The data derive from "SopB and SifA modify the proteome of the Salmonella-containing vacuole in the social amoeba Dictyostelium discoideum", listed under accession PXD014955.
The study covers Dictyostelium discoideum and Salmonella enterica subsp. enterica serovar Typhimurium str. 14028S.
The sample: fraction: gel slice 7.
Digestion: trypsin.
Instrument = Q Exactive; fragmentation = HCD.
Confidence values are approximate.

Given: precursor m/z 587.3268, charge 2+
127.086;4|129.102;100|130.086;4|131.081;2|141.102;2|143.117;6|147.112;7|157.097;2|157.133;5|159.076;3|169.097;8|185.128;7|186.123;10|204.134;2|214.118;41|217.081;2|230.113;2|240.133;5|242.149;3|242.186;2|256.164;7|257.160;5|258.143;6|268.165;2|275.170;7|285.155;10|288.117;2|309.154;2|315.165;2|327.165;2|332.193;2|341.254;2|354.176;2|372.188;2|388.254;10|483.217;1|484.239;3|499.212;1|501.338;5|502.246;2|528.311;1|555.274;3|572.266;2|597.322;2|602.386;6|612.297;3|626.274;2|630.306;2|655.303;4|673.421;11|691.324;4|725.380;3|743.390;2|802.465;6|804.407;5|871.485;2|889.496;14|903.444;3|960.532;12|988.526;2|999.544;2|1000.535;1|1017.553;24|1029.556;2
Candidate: [Carbamidomethyl]-VGASEATLLQK (confidence 85%); or anything else (confidence 15%)
Modified residues: carbamidomethylation on the N-terminus | Monoisotopic mass: 1172.6401 Da | Error: -0.9 ppm | Share of listed intensity explained: 76% | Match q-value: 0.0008 | Protein: Large ribosomal subunit protein uL10 (rplp0, P22685) | Location: 166-176 | Precursor neutral mass: 1172.639 Da | Order not fixed by the main ion series: none
Labelled peaks:
ion	m/z
y1	147.112
y2	275.170
y3	388.254
y4	501.338
y5	602.386
y6	673.421
y7	802.465
y8	889.496
y9	960.532
y10	1017.553
b1	157.097
b2	214.118
b3	285.155
b4	372.188
b6	572.266
y1-17	130.086
y2-17	258.143
y8-18	871.485
y10-18	999.544
y10-17	1000.535
b4-18	354.176
b5-18	483.217
b7-18	655.303
a1	129.102
a2	186.123
a3	257.160
internal-AS-28	131.081
internal-AS	159.076
internal-SE	217.081
internal-LQ	242.149
internal-ASE	288.117